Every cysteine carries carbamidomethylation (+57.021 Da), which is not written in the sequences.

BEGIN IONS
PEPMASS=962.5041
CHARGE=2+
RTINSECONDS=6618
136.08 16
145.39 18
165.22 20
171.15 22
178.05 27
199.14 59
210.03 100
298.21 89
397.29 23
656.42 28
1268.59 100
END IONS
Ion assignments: 1268.59: y10; 199.14: b2; 298.21: b3; 397.29: b4; 656.42: b6; 171.15: a2
Candidate: VVVVKMPFQSTEFEQR
Est. probability: 0.90
Competing matches: none
Modifications: none
Molecular formula: C87H138N22O25S
Share of listed intensity explained: 64%
Backbone bonds with an ion: 4 of 15
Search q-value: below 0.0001
Source protein: Uncharacterized protein (LtaPh_3300100, A0A640KW45)
Location: 403-418
Taxon: Leishmania tarentolae

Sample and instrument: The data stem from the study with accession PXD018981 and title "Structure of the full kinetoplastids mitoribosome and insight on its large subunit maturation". Species listed for the study: Leishmania tarentolae and Trypanosoma cruzi cruzi. The protease here was trypsin. Data were collected on Q Exactive.